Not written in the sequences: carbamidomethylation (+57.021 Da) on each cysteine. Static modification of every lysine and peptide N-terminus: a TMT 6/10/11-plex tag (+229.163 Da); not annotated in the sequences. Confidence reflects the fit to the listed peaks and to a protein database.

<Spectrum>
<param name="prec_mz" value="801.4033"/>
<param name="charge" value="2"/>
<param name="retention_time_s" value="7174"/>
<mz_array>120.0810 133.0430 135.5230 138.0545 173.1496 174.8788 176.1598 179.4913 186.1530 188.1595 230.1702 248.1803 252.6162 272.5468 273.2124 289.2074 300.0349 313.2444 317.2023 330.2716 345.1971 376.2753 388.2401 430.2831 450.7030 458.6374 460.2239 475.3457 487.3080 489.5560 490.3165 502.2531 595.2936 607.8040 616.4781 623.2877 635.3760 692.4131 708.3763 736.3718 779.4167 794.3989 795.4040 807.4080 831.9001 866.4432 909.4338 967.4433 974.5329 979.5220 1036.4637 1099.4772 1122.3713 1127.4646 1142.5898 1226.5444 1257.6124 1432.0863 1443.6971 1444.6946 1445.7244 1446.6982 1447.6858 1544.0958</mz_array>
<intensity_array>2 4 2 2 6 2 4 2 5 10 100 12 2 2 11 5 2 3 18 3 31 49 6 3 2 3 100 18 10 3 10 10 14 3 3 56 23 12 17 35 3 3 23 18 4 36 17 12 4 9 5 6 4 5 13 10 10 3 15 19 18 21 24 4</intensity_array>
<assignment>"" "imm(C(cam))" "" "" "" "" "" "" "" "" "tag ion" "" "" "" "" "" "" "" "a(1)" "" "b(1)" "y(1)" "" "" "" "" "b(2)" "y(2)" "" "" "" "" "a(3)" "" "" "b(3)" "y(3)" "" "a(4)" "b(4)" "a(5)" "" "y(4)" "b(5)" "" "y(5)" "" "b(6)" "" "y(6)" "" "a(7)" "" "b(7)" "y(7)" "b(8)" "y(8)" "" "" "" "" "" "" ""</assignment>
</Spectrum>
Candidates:
#1 DDYIACCVK (99%)
Modifications: only the fixed ones | Cleavages seen: 8 of 8 | Source protein: Sorcin (SRI, P30626) | Location: 157-165 | Protein's organism: Homo sapiens | Precursor neutral mass: 1600.792 Da | Termini: one end was not made by the enzyme

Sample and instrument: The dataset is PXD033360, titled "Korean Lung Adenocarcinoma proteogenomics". Source organism: Homo sapiens. Sample details: material: lung tissue; clinical group: never-smoker lung adenocarcinoma without EGFR or ALK alteration; extract: tryptic peptides, high-pH reversed-phase fraction, global proteome; fraction: 6. Proteins were proteolysed with trypsin. Instrument: Q Exactive; fragmentation: HCD.